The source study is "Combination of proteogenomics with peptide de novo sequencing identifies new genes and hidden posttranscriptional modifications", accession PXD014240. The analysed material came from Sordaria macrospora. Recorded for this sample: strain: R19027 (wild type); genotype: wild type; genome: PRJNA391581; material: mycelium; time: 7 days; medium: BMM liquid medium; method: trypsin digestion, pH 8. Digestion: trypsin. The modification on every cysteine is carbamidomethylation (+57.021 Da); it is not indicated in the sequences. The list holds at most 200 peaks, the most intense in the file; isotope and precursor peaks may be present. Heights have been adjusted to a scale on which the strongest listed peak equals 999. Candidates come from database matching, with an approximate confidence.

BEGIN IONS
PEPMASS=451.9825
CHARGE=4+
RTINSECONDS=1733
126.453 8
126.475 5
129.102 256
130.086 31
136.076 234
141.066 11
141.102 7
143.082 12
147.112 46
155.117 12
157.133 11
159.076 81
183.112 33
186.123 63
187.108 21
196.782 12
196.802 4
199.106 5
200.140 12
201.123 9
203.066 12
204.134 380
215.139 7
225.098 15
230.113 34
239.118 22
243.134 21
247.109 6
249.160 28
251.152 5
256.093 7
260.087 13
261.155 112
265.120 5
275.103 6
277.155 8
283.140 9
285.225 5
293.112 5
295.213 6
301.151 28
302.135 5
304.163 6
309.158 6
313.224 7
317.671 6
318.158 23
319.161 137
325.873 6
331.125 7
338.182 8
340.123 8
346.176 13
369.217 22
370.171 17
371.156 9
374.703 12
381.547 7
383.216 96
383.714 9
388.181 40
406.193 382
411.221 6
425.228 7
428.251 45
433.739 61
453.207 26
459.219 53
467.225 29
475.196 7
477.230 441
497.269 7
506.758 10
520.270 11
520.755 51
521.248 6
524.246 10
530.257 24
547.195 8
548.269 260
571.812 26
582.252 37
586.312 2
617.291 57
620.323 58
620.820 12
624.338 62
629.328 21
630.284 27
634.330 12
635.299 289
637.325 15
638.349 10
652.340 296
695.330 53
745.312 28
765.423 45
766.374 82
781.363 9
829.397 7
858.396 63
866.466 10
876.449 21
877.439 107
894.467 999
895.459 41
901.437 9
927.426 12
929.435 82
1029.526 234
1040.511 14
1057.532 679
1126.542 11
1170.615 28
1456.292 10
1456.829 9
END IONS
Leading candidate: KAIDSHLEYISAASDGK (99%)
Modified residues: none
Elemental formula: C78H125N21O28
Explained intensity: 81%
Cleavages seen: 14 of 16
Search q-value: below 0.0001
Source protein: Carnitine O-acetyltransferase, mitochondrial (SMACR_01845, A0A8S9A5W8)
Residues: 518-534
Species: Sordaria macrospora
Stretches of unproven order: K1-A2, S5-H6
Peak assignments:
894.467  b8
1057.532  b9
477.230  y5
406.193  y4
204.134  y2
652.340  b6
635.299  y7
548.269  y6
129.102  y1-18
136.076  imm(Y)
319.161  y3
877.439  b8-17
383.216  b7(2+)
159.076  int(SA)
186.123  y2-18
620.323  b11-18(2+)
617.291  y7-18
459.219  y5-18
147.112  y1
765.423  b7
428.251  b4
388.181  y4-18
230.113  y5-18(2+)
183.112  b2-17
130.086  y1-17
467.225  int(SHLE)
1170.615  b10
301.151  y3-18
249.160  int(YI-28)
453.207  int(IDSH)
530.257  y6-18
239.118  y5(2+)
876.449  b8-18
629.328  b11(2+)
187.108  y2-17
243.134  int(LE)
225.098  int(SH)
1040.511  b9-17
260.087  int(SDG)
143.082  int(AA)
203.066  int(DS)
200.140  b2
634.330  b6-18
620.820  b11-18(2+) isotope
374.703  b7-17(2+)
141.066  int(SA-18)
201.123  int(IS)
383.714  b7(2+) isotope
277.155  int(YI)
340.123  int(DSH)
338.182  int(SHL)
215.139  int(LE-28)
331.125  int(ASDG)
313.224  b3
497.269  b5-18
411.221  b4-17
317.671  b6-18(2+)
275.103  int(EY-18)
295.213  b3-18
265.120  int(EY-28)
302.135  y3-17
285.225  a3
251.152  int(HL)
293.112  int(EY)